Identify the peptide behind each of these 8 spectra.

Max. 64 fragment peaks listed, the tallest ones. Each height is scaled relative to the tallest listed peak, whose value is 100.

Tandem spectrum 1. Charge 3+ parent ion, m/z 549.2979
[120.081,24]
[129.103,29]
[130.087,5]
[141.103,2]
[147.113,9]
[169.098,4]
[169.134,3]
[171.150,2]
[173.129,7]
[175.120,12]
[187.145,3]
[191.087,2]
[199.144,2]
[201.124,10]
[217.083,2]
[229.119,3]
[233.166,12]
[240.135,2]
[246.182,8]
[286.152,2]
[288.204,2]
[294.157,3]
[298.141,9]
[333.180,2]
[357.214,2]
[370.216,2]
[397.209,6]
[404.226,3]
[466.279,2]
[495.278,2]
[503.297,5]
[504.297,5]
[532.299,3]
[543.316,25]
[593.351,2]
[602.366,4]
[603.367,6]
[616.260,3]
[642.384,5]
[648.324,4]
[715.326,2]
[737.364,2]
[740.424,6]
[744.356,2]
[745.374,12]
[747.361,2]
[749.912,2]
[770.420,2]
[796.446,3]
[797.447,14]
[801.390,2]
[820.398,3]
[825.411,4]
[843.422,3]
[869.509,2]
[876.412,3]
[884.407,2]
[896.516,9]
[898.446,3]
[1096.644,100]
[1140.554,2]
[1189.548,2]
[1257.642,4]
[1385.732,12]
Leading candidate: FLKDNEEKVPAEVK (confidence 99%)
PTMs: none; Formula: C74H120N18O24; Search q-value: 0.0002; Taxon: Streptomyces rimosus; Residues whose order the peaks leave open: D4-E7, P10-E12
Peaks accounted for:
[120.081,24] [imm. F]
[129.103,29] [y1-H2O]
[130.087,5] [y1-NH3]
[141.103,2] [?]
[147.113,9] [y1]
[169.098,4] [?]
[169.134,3] [?]
[171.150,2] [?]
[173.129,7] [?]
[175.120,12] [?]
[187.145,3] [?]
[191.087,2] [?]
[199.144,2] [?]
[201.124,10] [?]
[217.083,2] [?]
[229.119,3] [?]
[233.166,12] [a2]
[240.135,2] [?]
[246.182,8] [y2]
[286.152,2] [?]
[288.204,2] [?]
[294.157,3] [?]
[298.141,9] [internal PAE]
[333.180,2] [?]
[357.214,2] [y3-H2O]
[370.216,2] [?]
[397.209,6] [internal VPAE]
[404.226,3] [?]
[466.279,2] [?]
[495.278,2] [?]
[503.297,5] [?]
[504.297,5] [?]
[532.299,3] [?]
[543.316,25] [y5]
[593.351,2] [?]
[602.366,4] [?]
[603.367,6] [?]
[616.260,3] [?]
[642.384,5] [y6]
[648.324,4] [?]
[715.326,2] [?]
[737.364,2] [?]
[740.424,6] [?]
[744.356,2] [?]
[745.374,12] [?]
[747.361,2] [?]
[749.912,2] [y13 2+]
[770.420,2] [?]
[796.446,3] [?]
[797.447,14] [?]
[801.390,2] [?]
[820.398,3] [?]
[825.411,4] [?]
[843.422,3] [?]
[869.509,2] [?]
[876.412,3] [b7]
[884.407,2] [?]
[896.516,9] [?]
[898.446,3] [?]
[1096.644,100] [?]
[1140.554,2] [?]
[1189.548,2] [?]
[1257.642,4] [y11]
[1385.732,12] [y12]

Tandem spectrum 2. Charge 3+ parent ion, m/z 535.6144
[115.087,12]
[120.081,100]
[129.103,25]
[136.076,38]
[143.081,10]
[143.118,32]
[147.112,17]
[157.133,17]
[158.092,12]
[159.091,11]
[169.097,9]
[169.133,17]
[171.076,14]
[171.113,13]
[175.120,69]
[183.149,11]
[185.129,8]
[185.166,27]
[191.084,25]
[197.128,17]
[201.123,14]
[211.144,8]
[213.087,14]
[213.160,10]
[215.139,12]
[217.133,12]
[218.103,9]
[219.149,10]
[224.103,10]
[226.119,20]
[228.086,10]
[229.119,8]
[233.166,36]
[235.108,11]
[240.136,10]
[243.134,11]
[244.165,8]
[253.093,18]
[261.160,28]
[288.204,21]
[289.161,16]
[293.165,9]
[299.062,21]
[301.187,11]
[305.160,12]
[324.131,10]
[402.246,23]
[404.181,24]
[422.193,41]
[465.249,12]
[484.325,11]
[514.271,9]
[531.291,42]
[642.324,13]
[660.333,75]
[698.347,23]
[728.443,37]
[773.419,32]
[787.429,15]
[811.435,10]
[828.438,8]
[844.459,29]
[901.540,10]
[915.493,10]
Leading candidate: LVENYAAALEEINR (confidence 99%)
PTMs: none; Formula: C70H113N19O24; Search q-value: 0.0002; Taxon: Streptomyces rimosus; Residues whose order the peaks leave open: L1-V2, E3-A6
Peaks accounted for:
[115.087,12] [?]
[120.081,100] [?]
[129.103,25] [?]
[136.076,38] [imm. Y]
[143.081,10] [?]
[143.118,32] [?]
[147.112,17] [?]
[157.133,17] [?]
[158.092,12] [y1-NH3]
[159.091,11] [?]
[169.097,9] [?]
[169.133,17] [?]
[171.076,14] [?]
[171.113,13] [?]
[175.120,69] [y1]
[183.149,11] [?]
[185.129,8] [?]
[185.166,27] [a2]
[191.084,25] [?]
[197.128,17] [?]
[201.123,14] [?]
[211.144,8] [?]
[213.087,14] [?]
[213.160,10] [b2]
[215.139,12] [?]
[217.133,12] [?]
[218.103,9] [?]
[219.149,10] [?]
[224.103,10] [?]
[226.119,20] [?]
[228.086,10] [?]
[229.119,8] [?]
[233.166,36] [?]
[235.108,11] [?]
[240.136,10] [?]
[243.134,11] [?]
[244.165,8] [?]
[253.093,18] [?]
[261.160,28] [?]
[288.204,21] [?]
[289.161,16] [y2]
[293.165,9] [?]
[299.062,21] [?]
[301.187,11] [?]
[305.160,12] [?]
[324.131,10] [?]
[402.246,23] [y3]
[404.181,24] [?]
[422.193,41] [?]
[465.249,12] [?]
[484.325,11] [?]
[514.271,9] [?]
[531.291,42] [y4]
[642.324,13] [y5-H2O]
[660.333,75] [y5]
[698.347,23] [?]
[728.443,37] [?]
[773.419,32] [y6]
[787.429,15] [?]
[811.435,10] [?]
[828.438,8] [?]
[844.459,29] [y7]
[901.540,10] [?]
[915.493,10] [y8]

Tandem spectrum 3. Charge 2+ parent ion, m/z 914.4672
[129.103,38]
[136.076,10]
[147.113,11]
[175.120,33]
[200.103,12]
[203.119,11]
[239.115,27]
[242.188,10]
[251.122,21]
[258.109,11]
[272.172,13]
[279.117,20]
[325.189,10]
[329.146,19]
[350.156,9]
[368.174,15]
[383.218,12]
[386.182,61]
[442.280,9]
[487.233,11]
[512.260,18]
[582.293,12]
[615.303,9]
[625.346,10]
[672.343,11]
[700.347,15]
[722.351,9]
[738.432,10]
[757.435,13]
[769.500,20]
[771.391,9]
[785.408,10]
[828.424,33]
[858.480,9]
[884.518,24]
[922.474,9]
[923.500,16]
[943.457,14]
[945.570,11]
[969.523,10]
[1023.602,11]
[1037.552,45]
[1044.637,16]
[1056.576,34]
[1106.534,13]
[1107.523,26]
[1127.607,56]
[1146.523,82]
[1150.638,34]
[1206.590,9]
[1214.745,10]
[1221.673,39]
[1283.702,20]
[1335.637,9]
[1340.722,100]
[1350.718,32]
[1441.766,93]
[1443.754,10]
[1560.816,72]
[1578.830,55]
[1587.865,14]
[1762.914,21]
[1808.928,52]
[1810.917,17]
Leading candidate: FMAQEAINNALIEHAR (confidence 90%)
PTMs: none; Formula: C79H126N24O24S; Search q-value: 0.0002; Taxon: Streptomyces rimosus; Residues whose order the peaks leave open: F1-M2, N8-A10, H14-A15
Peaks accounted for:
[129.103,38] [?]
[136.076,10] [?]
[147.113,11] [?]
[175.120,33] [y1]
[200.103,12] [?]
[203.119,11] [?]
[239.115,27] [?]
[242.188,10] [?]
[251.122,21] [a2]
[258.109,11] [?]
[272.172,13] [?]
[279.117,20] [b2]
[325.189,10] [?]
[329.146,19] [?]
[350.156,9] [b3]
[368.174,15] [?]
[383.218,12] [y3]
[386.182,61] [?]
[442.280,9] [?]
[487.233,11] [?]
[512.260,18] [y4]
[582.293,12] [?]
[615.303,9] [?]
[625.346,10] [y5]
[672.343,11] [?]
[700.347,15] [?]
[722.351,9] [?]
[738.432,10] [y6]
[757.435,13] [?]
[769.500,20] [?]
[771.391,9] [?]
[785.408,10] [?]
[828.424,33] [?]
[858.480,9] [?]
[884.518,24] [?]
[922.474,9] [?]
[923.500,16] [?]
[943.457,14] [?]
[945.570,11] [?]
[969.523,10] [?]
[1023.602,11] [?]
[1037.552,45] [y9]
[1044.637,16] [?]
[1056.576,34] [?]
[1106.534,13] [?]
[1107.523,26] [?]
[1127.607,56] [?]
[1146.523,82] [?]
[1150.638,34] [y10]
[1206.590,9] [?]
[1214.745,10] [?]
[1221.673,39] [y11]
[1283.702,20] [?]
[1335.637,9] [?]
[1340.722,100] [?]
[1350.718,32] [y12]
[1441.766,93] [?]
[1443.754,10] [?]
[1560.816,72] [?]
[1578.830,55] [?]
[1587.865,14] [?]
[1762.914,21] [?]
[1808.928,52] [?]
[1810.917,17] [?]
Probably mixed in: TFHTGGVAGDDITLGLPR [z=2] - y2 (272.172) | b3 (386.182) | y4 (442.280) | b4 (487.233) | b7 (700.347) | y7 (769.500) | y10 (1056.576) | y11 (1127.607) | y13 (1283.702) | y14 (1340.722) | y15 (1441.766) | y16 (1578.830)

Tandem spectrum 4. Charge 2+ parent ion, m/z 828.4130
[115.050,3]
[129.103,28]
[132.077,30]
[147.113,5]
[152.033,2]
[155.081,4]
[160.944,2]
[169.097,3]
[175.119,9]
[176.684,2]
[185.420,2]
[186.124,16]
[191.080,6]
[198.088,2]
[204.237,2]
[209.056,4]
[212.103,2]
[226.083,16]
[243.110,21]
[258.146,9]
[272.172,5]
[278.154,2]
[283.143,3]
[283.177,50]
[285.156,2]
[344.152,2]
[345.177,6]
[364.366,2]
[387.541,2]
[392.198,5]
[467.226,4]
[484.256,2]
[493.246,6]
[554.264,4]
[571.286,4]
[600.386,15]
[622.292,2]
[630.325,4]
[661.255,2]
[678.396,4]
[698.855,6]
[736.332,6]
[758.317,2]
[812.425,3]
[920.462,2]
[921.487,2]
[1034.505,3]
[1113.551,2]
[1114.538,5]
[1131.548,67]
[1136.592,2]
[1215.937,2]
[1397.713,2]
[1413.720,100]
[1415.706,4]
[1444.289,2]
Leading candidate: NQPGKPNAINETNMK (confidence 99%)
PTMs: none; Formula: C68H114N22O24S; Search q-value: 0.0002; Taxon: Streptomyces rimosus; Residues whose order the peaks leave open: N1-Q2, P3-G4, A8-I9
Peaks accounted for:
[115.050,3] [?]
[129.103,28] [y1-H2O]
[132.077,30] [?]
[147.113,5] [y1]
[152.033,2] [?]
[155.081,4] [internal PG]
[160.944,2] [?]
[169.097,3] [?]
[175.119,9] [?]
[176.684,2] [?]
[185.420,2] [?]
[186.124,16] [internal GK]
[191.080,6] [?]
[198.088,2] [?]
[204.237,2] [?]
[209.056,4] [?]
[212.103,2] [internal PN]
[226.083,16] [b2-NH3]
[243.110,21] [b2]
[258.146,9] [?]
[272.172,5] [?]
[278.154,2] [y2]
[283.143,3] [internal QPG]
[283.177,50] [internal PGK]
[285.156,2] [?]
[344.152,2] [?]
[345.177,6] [?]
[364.366,2] [?]
[387.541,2] [?]
[392.198,5] [y3]
[467.226,4] [?]
[484.256,2] [?]
[493.246,6] [y4]
[554.264,4] [?]
[571.286,4] [?]
[600.386,15] [?]
[622.292,2] [y5]
[630.325,4] [y11 2+]
[661.255,2] [?]
[678.396,4] [?]
[698.855,6] [y13-NH3 2+]
[736.332,6] [y6]
[758.317,2] [?]
[812.425,3] [?]
[920.462,2] [y8]
[921.487,2] [?]
[1034.505,3] [y9]
[1113.551,2] [y10-H2O]
[1114.538,5] [y10-NH3]
[1131.548,67] [y10]
[1136.592,2] [?]
[1215.937,2] [?]
[1397.713,2] [?]
[1413.720,100] [y13]
[1415.706,4] [?]
[1444.289,2] [?]

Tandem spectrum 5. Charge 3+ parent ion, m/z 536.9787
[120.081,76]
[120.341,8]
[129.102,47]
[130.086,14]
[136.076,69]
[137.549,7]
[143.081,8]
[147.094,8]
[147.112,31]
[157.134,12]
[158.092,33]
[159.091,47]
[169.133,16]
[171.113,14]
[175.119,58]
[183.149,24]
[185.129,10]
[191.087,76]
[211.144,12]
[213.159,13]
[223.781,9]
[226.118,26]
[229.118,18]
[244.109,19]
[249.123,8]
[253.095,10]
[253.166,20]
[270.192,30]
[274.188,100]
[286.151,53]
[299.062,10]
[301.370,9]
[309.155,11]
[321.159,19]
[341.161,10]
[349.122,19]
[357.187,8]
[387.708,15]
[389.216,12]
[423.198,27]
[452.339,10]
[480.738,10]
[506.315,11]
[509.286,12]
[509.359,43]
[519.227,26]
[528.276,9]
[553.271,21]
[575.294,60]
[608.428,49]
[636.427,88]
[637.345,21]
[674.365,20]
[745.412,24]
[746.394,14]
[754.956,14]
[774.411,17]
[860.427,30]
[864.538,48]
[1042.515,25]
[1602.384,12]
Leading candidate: LRPLGVIDAVWDVR (confidence 99%)
PTMs: none; Formula: C74H121N21O19; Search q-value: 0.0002; Taxon: Streptomyces rimosus; Residues whose order the peaks leave open: L1-R2, P3-V6
Peaks accounted for:
[120.081,76] [?]
[120.341,8] [?]
[129.102,47] [?]
[130.086,14] [?]
[136.076,69] [?]
[137.549,7] [?]
[143.081,8] [?]
[147.094,8] [?]
[147.112,31] [?]
[157.134,12] [?]
[158.092,33] [y1-NH3]
[159.091,47] [imm. W]
[169.133,16] [?]
[171.113,14] [?]
[175.119,58] [y1]
[183.149,24] [?]
[185.129,10] [?]
[191.087,76] [?]
[211.144,12] [?]
[213.159,13] [?]
[223.781,9] [?]
[226.118,26] [?]
[229.118,18] [?]
[244.109,19] [?]
[249.123,8] [?]
[253.095,10] [?]
[253.166,20] [b2-NH3]
[270.192,30] [b2]
[274.188,100] [y2]
[286.151,53] [?]
[299.062,10] [?]
[301.370,9] [?]
[309.155,11] [?]
[321.159,19] [?]
[341.161,10] [?]
[349.122,19] [?]
[357.187,8] [?]
[387.708,15] [?]
[389.216,12] [y3]
[423.198,27] [?]
[452.339,10] [?]
[480.738,10] [?]
[506.315,11] [?]
[509.286,12] [?]
[509.359,43] [?]
[519.227,26] [?]
[528.276,9] [y9-NH3 2+]
[553.271,21] [?]
[575.294,60] [y4]
[608.428,49] [a6]
[636.427,88] [b6]
[637.345,21] [?]
[674.365,20] [y5]
[745.412,24] [y6]
[746.394,14] [?]
[754.956,14] [?]
[774.411,17] [?]
[860.427,30] [y7]
[864.538,48] [b8]
[1042.515,25] [?]
[1602.384,12] [?]

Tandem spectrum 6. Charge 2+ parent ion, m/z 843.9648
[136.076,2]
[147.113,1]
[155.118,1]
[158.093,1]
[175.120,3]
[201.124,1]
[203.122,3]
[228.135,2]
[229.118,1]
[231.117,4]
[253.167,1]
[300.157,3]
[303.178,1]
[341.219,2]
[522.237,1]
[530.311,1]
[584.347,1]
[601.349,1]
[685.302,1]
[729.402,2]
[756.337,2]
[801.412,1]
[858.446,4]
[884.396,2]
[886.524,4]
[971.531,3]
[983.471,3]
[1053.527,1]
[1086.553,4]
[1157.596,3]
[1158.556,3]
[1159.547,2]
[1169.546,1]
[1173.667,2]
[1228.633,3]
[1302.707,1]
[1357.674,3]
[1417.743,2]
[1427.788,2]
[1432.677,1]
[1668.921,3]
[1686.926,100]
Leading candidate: IRDESTVPVIMLSAR (confidence 90%)
PTMs: none; Formula: C72H127N21O23S; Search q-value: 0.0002; Taxon: Streptomyces rimosus; Residues whose order the peaks leave open: I1-R2, S5-V7, P8-A14
Peaks accounted for:
[136.076,2] [?]
[147.113,1] [?]
[155.118,1] [?]
[158.093,1] [y1-NH3]
[175.120,3] [y1]
[201.124,1] [?]
[203.122,3] [?]
[228.135,2] [?]
[229.118,1] [?]
[231.117,4] [?]
[253.167,1] [b2-NH3]
[300.157,3] [?]
[303.178,1] [?]
[341.219,2] [?]
[522.237,1] [?]
[530.311,1] [?]
[584.347,1] [?]
[601.349,1] [?]
[685.302,1] [?]
[729.402,2] [?]
[756.337,2] [?]
[801.412,1] [b7]
[858.446,4] [?]
[884.396,2] [?]
[886.524,4] [y8]
[971.531,3] [?]
[983.471,3] [?]
[1053.527,1] [?]
[1086.553,4] [?]
[1157.596,3] [?]
[1158.556,3] [?]
[1159.547,2] [?]
[1169.546,1] [?]
[1173.667,2] [y11]
[1228.633,3] [?]
[1302.707,1] [y12]
[1357.674,3] [?]
[1417.743,2] [y13]
[1427.788,2] [?]
[1432.677,1] [?]
[1668.921,3] [?]
[1686.926,100] [prec]

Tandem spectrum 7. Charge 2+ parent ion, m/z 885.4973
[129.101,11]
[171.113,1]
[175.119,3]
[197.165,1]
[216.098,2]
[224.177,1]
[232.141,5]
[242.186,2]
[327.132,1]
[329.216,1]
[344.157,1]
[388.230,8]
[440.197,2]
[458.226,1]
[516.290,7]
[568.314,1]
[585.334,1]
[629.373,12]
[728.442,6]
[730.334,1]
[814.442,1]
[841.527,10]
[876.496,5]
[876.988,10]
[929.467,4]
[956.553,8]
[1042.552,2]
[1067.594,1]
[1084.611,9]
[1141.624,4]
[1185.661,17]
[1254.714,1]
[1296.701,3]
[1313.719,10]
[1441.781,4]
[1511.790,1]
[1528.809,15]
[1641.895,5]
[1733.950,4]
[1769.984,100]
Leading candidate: KLSQQTQDLVLQGVGR (confidence 99%)
PTMs: none; Formula: C75H132N24O25; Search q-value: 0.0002; Taxon: Streptomyces rimosus; Residues whose order the peaks leave open: G13-V14
Peaks accounted for:
[129.101,11] [?]
[171.113,1] [?]
[175.119,3] [y1]
[197.165,1] [?]
[216.098,2] [internal SQ]
[224.177,1] [b2-H2O]
[232.141,5] [y2]
[242.186,2] [b2]
[327.132,1] [?]
[329.216,1] [b3]
[344.157,1] [internal SQQ]
[388.230,8] [y4]
[440.197,2] [?]
[458.226,1] [internal TQDL]
[516.290,7] [y5]
[568.314,1] [b5-NH3]
[585.334,1] [b5]
[629.373,12] [y6]
[728.442,6] [y7]
[730.334,1] [?]
[814.442,1] [b7]
[841.527,10] [y8]
[876.496,5] [prec-H2O 2+]
[876.988,10] [prec-NH3 2+]
[929.467,4] [b8]
[956.553,8] [y9]
[1042.552,2] [b9]
[1067.594,1] [y10-NH3]
[1084.611,9] [y10]
[1141.624,4] [b10]
[1185.661,17] [y11]
[1254.714,1] [b11]
[1296.701,3] [y12-NH3]
[1313.719,10] [y12]
[1441.781,4] [y13]
[1511.790,1] [y14-NH3]
[1528.809,15] [y14]
[1641.895,5] [y15]
[1733.950,4] [?]
[1769.984,100] [prec]

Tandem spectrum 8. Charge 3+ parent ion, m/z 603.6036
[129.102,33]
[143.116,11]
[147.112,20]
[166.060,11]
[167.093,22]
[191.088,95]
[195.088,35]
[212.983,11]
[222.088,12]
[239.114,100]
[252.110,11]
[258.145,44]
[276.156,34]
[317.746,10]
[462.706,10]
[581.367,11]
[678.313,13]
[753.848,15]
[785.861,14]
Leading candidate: THNTTSGVAHHM[Oxidation]AGDEK (confidence 90%)
PTMs: oxidation on M12; Formula: C72H113N25O28S; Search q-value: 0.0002; Taxon: Streptomyces rimosus; Residues whose order the peaks leave open: T1-H2, N3-T4, T5-D15
Peaks accounted for:
[129.102,33] [y1-H2O]
[143.116,11] [?]
[147.112,20] [y1]
[166.060,11] [?]
[167.093,22] [?]
[191.088,95] [?]
[195.088,35] [?]
[212.983,11] [?]
[222.088,12] [?]
[239.114,100] [b2]
[252.110,11] [internal HN]
[258.145,44] [y2-H2O]
[276.156,34] [y2]
[317.746,10] [?]
[462.706,10] [?]
[581.367,11] [?]
[678.313,13] [y13 2+]
[753.848,15] [y15-CH4SO 2+]
[785.861,14] [y15 2+]

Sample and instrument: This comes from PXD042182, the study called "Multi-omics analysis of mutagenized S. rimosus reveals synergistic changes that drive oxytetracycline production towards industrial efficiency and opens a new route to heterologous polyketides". Taxonomy: Streptomyces rimosus subsp. rimosus. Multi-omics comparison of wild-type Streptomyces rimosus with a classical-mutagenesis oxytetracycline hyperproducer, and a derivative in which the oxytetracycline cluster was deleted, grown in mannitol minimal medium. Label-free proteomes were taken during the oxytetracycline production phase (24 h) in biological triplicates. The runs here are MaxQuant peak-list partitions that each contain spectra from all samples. Digested with trypsin. Instrument: Q Exactive HF. Peaks come from MaxQuant's processed lists, in which most multiply charged fragments are given as 1+.